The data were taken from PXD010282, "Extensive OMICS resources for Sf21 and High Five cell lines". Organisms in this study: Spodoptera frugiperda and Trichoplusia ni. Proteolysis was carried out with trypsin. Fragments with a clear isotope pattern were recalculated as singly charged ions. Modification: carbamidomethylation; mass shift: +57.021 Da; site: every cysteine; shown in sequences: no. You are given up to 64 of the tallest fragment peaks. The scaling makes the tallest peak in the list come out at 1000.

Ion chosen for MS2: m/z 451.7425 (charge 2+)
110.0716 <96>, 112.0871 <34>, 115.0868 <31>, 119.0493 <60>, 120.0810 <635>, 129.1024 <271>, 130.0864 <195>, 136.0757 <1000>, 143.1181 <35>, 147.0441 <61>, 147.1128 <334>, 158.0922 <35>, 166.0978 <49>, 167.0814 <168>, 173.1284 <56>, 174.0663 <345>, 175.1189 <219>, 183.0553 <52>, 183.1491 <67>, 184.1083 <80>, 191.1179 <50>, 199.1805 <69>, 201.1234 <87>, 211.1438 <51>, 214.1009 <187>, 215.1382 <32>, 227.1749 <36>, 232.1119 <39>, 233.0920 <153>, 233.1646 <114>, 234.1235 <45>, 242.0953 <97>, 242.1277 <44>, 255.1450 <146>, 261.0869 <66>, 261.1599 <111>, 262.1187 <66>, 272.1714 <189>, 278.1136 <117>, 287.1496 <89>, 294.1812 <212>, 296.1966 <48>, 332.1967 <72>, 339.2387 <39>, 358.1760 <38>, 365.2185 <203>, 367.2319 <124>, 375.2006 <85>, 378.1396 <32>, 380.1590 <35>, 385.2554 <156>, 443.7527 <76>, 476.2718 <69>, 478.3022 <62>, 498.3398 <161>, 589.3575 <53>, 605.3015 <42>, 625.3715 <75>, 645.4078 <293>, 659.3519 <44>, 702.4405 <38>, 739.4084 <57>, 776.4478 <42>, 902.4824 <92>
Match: YNFIAFK
Estimated probability: 0.99
Monoisotopic mass: 901.4698 Da; Mass error: +0.7 ppm; Matched intensity: 45%; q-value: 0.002; Measured neutral mass: 901.470 Da; Order not fixed by the main ion series: none
Explained peaks: y1 (147.1128); y2 (294.1812); y3 (365.2185); y4 (478.3022); y5 (625.3715); y6 (739.4084); b2 (278.1136); y1-H2O (129.1024); y1-NH3 (130.0864); b2-NH3 (261.0869); precursor (902.4824); internal FIA (332.1967); internal NFI (375.2006); imm F (120.0810); imm Y (136.0757)